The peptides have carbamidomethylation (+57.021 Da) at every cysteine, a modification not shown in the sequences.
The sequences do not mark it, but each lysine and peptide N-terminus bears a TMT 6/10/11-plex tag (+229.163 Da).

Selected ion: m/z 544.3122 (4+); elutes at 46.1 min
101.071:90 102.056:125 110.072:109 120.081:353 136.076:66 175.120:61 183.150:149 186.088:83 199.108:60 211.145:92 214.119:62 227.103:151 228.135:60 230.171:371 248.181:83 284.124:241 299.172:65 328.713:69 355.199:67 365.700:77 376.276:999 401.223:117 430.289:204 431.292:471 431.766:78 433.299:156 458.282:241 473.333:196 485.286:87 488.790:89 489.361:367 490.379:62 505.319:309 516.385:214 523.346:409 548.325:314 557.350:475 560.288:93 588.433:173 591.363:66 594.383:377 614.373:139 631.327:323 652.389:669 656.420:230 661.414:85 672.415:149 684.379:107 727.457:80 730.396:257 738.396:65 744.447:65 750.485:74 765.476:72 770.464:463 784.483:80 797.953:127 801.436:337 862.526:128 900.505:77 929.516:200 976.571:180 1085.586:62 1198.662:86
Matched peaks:
376.276 y1 +K
523.346 y2 +F
594.383 y3 +A
750.485 y5 +GV
976.571 y7 +PE
488.790 y7 2+
560.288 b3 +DQS
631.327 b4 +A
730.396 b5 +V
801.436 b6 +A
900.505 b7 +V
1085.586 b9 +QG
1198.662 b10 +L
228.135 int GVA
284.124 int PEG
299.172 int AVQ
101.071 imm(Q)
102.056 imm(E)
120.081 imm(F)
230.171 cleaved tag
Best candidate: DQSAVAVQGLPEGVAFK
Match confidence: 99%
Alternatives: none
PTMs: only the fixed ones
Elemental formula: C92[13C]8H162N22[15N]2O29
Calculated mass: 2173.2149 Da
Mass error: +2.2 ppm
Bond coverage: 11 of 16
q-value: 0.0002
From protein: General transcription factor II-I (Gtf2i, Q5U2Y1)
Protein positions: 144-160
Species: Rattus norvegicus
Precursor neutral mass: 2173.220 Da
Likely co-fragmented peptide: VVDALGNAIDGK [z=3] - y2 433.299, y3 548.325, b4 614.373, y4 661.414, b5 727.457, b6 784.483

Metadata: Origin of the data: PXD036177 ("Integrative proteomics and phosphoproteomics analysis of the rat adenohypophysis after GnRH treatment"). The sample is from Rattus norvegicus. Conditions of this sample: material: adenohypophysis; multiplexed conditions: negative control and GnRH (gonadorelin) treated. Protease for the digest: trypsin. Run on Q Exactive HF, fragmented with HCD.